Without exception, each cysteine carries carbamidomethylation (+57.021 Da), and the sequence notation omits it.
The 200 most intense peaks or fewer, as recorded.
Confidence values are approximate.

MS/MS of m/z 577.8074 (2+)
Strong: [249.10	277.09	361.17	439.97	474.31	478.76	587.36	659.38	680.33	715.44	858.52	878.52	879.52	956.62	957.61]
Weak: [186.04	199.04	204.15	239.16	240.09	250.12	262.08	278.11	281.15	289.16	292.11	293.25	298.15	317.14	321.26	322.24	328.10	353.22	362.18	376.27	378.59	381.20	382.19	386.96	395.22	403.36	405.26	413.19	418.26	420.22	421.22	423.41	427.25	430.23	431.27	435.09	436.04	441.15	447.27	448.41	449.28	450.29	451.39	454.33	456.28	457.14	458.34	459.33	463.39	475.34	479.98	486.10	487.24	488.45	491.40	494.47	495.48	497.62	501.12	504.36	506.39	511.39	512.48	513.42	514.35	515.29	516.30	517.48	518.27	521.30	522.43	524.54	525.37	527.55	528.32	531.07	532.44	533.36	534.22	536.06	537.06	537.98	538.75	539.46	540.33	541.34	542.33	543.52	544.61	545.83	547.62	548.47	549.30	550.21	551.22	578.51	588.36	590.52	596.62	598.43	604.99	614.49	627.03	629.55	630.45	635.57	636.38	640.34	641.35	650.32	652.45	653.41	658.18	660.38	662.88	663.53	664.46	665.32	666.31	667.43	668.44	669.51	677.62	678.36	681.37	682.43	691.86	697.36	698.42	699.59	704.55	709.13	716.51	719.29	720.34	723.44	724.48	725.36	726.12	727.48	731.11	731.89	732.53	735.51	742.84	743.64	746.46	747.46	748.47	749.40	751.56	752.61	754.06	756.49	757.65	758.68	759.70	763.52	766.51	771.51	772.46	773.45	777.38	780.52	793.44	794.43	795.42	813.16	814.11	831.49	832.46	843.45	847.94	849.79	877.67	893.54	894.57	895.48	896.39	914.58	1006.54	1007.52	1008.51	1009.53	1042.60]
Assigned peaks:
ion	m/z
y7	878.52
y7 iso1	879.52
b2	277.09
a2	249.10
y4	474.31
y6	715.44
y5	587.36
y3	361.17
y7^2+	439.97
b5	681.37
b6	794.43
y2	262.08
b7	893.54
y8	1007.52
y4 iso1	475.34
y6 iso1	716.51
y5 iso1	588.36
y6-17	698.42
b4-18	550.21
b7 iso1	894.57
b6-17	777.38
b6 iso1	795.42
y4-18	456.28
b5 iso1	682.43
y6-17 iso1	699.59
Peptide matches:
1. FEYQLLVDK (99%)
Elemental formula: C55H83N11O16
Theoretical neutral mass: 1153.6019 Da
Mass error: -1.5 ppm
Matched intensity: 39%
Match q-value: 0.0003
Species: Mesomycoplasma hyopneumoniae
Order taken from the database: D8-K9

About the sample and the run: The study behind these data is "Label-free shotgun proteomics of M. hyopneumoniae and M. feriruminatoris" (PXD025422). Species in the dataset: Mesomycoplasma hyopneumoniae 232 and Mycoplasma feriruminatoris. Experimental condition: strain: 232; material: cells; medium: Hayflick medium without glucose with 0.5% sodium pyruvate; time: 48 h growth. Cleaved with trypsin. Spectra were recorded on LTQ Orbitrap Velos using CID fragmentation. MS2 resolution: low (0.5 m/z tolerance).